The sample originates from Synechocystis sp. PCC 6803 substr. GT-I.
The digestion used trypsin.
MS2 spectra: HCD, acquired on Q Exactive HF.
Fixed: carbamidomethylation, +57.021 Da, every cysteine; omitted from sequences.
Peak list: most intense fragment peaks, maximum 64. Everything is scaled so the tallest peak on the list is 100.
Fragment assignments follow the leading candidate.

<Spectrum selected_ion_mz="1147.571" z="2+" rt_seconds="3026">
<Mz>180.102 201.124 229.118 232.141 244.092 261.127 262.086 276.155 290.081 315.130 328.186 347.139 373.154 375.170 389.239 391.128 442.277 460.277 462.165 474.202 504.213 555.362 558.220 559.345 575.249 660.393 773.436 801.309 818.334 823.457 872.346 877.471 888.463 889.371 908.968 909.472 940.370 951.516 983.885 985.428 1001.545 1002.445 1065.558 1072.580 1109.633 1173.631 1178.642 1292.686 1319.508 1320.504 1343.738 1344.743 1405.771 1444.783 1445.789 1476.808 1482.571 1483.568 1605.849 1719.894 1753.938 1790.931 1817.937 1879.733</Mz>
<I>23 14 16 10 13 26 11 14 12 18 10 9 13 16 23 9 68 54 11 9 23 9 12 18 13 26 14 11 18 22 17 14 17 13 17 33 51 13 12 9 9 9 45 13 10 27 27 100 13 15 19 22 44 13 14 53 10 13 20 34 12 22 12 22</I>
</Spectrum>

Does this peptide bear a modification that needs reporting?
Yes. The peptide carries the following: oxidation on M2.

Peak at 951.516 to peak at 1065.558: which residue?
Gap 114.042: asparagine (N), residue mass 114.043.

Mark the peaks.
276.155 y2 +EK, 389.239 y3 +L, 460.277 y4 +A, 559.345 y5 +V, 660.393 y6 +T, 823.457 y7 +Y, 951.516 y8 +Q, 1065.558 y9 +N, 1178.642 y10 +L, 1292.686 y11 +N, 1405.771 y12 +I, 1476.808 y13 +A, 1605.849 y14 +E, 1719.894 y15 +N, 1790.931 y16 +A, 261.127 b2 +LM[+15.9949], 375.170 b3 +N, 504.213 b4 +E, 575.249 b5 +A, 818.334 b7 +NE, 889.371 b8 +A, 558.220 b5-NH3, 801.309 b7-NH3, 872.346 b8-NH3, 985.428 b9-NH3, 201.124 int TV, 244.092 int NE, 262.086 int M[+15.9949]N, 315.130 int NEA, 391.128 int M[+15.9949]NE, 462.165 int M[+15.9949]NEA

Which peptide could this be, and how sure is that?
LM[+15.9949]NEANEAINLNQYTVALEK (confident, 99%)

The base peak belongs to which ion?
m/z 1292.686 is y11: the last 11 residues (NLNQYTVALEK), charge 1+.

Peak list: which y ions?
y2, y3, y4, y5, y6, y7, y8, y9, y10, y11, y12, y13, y14, y15 and y16.

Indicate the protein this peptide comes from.
Slr1160 protein (slr1160, P74233), residues 68 to 87.

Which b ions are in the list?
b2, b3, b4, b5, b7 and b8.